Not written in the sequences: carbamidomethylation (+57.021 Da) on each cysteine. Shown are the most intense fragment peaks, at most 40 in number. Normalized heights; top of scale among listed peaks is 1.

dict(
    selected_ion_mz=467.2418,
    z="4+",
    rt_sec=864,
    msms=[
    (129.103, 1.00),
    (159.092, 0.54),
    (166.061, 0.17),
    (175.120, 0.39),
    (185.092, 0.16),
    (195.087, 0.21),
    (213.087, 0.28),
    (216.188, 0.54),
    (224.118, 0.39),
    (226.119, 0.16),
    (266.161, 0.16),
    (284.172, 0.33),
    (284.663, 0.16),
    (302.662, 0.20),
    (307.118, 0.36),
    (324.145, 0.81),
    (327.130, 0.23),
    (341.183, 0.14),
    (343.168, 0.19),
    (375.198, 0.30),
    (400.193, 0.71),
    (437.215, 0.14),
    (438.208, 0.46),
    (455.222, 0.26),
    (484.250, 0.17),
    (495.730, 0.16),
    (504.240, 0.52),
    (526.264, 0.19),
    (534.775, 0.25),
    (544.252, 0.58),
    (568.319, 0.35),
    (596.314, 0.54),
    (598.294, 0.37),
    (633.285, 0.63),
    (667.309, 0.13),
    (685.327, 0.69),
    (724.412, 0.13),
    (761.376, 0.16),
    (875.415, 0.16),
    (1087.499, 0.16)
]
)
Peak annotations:
* 284.172 = y2 +HK
* 598.294 = y5 +GQE
* 685.327 = y6 +S
* 343.168 = y6^2+
* 400.193 = b3 +ERN
* 596.314 = b5 +PV
* 724.412 = b6 +K
* 484.250 = b8^2+ +NE
* 534.775 = b9^2+ +T
* 129.103 = y1-H2O
* 266.161 = y2-H2O
* 667.309 = y6-H2O
* 526.264 = b9-NH3^2+
* 568.319 = a5
Assignment: ERNPVKNETLSGQEHK (confidence 99%)
Formula: C77H128N26O28; Error: -0.6 ppm; Matched intensity: 39%; Backbone bonds with an ion: 8 of 15; Species: Echinococcus multilocularis
Another precursor seems to contribute: WHPDKNPDNKEEAER/4 at m/z 466.97, with y1 175.120, b2 324.145, y3 375.198, y4 504.240, y5 633.285, y6 761.376, b7 875.415, y9 1087.499

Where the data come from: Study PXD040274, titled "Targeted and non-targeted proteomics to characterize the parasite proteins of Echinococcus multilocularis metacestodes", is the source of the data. The origin of the sample is Echinococcus multilocularis. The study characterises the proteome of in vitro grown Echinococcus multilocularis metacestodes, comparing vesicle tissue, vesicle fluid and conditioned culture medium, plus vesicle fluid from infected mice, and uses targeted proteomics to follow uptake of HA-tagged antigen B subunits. Recorded for this sample: material: metacestode vesicle tissue; method: nanoLC C18, Q Exactive, data-dependent label-free. Digest: trypsin. Peptide fragmentation: HCD.